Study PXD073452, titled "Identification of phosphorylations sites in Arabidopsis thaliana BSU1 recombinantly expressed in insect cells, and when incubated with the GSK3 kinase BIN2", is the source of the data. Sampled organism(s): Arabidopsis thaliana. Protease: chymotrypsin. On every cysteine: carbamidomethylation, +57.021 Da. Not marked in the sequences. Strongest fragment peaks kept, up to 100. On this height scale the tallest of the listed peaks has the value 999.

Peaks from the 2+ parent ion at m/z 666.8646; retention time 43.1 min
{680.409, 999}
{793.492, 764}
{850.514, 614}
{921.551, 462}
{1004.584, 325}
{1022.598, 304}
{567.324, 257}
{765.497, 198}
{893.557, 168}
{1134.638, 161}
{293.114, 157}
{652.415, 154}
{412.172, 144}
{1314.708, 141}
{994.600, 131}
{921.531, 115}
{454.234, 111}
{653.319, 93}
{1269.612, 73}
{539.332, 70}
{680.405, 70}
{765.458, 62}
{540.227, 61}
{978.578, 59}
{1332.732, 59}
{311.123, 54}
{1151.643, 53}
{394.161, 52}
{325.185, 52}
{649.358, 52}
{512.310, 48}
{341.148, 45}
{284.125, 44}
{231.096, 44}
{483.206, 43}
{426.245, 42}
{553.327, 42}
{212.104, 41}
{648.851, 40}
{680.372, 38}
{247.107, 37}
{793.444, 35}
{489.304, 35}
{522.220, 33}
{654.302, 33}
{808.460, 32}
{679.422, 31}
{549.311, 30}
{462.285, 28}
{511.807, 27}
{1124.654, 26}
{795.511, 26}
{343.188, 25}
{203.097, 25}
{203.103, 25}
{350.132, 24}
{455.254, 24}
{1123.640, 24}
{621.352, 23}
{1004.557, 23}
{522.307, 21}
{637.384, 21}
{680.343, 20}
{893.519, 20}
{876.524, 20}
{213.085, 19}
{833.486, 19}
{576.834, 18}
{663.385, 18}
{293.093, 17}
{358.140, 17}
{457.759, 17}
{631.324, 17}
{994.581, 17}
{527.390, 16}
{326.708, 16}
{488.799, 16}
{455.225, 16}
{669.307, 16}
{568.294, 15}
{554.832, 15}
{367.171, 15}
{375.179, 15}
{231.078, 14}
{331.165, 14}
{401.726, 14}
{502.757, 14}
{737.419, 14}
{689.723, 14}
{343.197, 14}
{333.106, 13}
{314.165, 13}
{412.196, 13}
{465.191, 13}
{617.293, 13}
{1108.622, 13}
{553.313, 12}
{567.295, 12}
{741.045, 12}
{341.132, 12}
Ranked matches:
* RAPELLLGATEY - 99%
Molecular formula: C60H97N15O19
Error: +4.6 ppm
Cleavages seen: 8 of 11
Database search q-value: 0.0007
Stretches of unproven order: R1-E4
Assigned peaks: y2 = 311.123, y3 = 412.172, y4 = 483.206, y5 = 540.227, y6 = 653.319, b4 = 454.234, b5 = 567.324, b6 = 680.409, b7 = 793.492, b8 = 850.514, b9 = 921.551, b10 = 1022.598, b10 2+ = 511.807, b11 = 1151.643, y2-H2O = 293.114, y3-H2O = 394.161, y4-H2O = 465.191, y5-H2O = 522.220, b5-H2O = 549.311, b6-NH3 = 663.385, b8-NH3 = 833.486, b10-H2O = 1004.584, a4 = 426.245, a5 = 539.332, a6 = 652.415, a7 = 765.497, a9 = 893.557, a10 = 994.600, a11 = 1123.640, internal TE-CO = 203.103, internal TE-H2O = 213.085, internal TE = 231.096, internal LGAT = 343.197